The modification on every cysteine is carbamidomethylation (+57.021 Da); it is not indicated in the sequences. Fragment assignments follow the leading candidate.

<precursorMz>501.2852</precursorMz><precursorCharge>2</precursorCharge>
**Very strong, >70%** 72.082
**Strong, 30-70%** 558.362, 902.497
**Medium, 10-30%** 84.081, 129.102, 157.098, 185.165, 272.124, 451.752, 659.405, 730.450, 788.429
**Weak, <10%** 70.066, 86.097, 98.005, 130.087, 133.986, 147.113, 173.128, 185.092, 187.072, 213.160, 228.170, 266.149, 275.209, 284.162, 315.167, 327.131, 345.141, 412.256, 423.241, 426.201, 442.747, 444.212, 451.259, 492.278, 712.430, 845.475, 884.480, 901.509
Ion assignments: 70.07 = Imm-P, 72.08 = Imm-V, 84.08 = Imm-K-NH3, 129.10 = a2, 130.09 = y1-NH3, 147.11 = y1, 157.10 = b2, 185.09 = internal PS, 187.07 = internal DA, 228.17 = internal VK, 266.15 = internal PSV-H2O, 272.12 = b3, 275.21 = y2, 284.16 = internal PSV, 345.14 = internal GDAT, 412.26 = internal PSVK, 423.24 = y8^2+, 426.20 = b5-H2O, 442.75 = y9-H2O^2+, 444.21 = b5, 451.75 = y9^2+, 492.28 = p-H2O^2+, 558.36 = y5, 659.41 = y6, 712.43 = y7-H2O, 730.45 = y7, 845.48 = y8, 884.48 = y9-H2O, 902.50 = y9
Ranked matches:
1. VGDATPSVKK, probability 0.99
Modifications: none

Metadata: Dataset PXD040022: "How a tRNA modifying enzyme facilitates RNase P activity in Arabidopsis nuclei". Biological source: Nicotiana benthamiana. Transient expression in N. benthamiana leaves; anti-HA and/or anti-FLAG immunoprecipitation; eluted proteins trypsin digested; nanoLC-ESI-MS/MS on Q Exactive Plus. Conditions of this sample: material: leaves; extract: immunoprecipitation. Digestion protease: trypsin.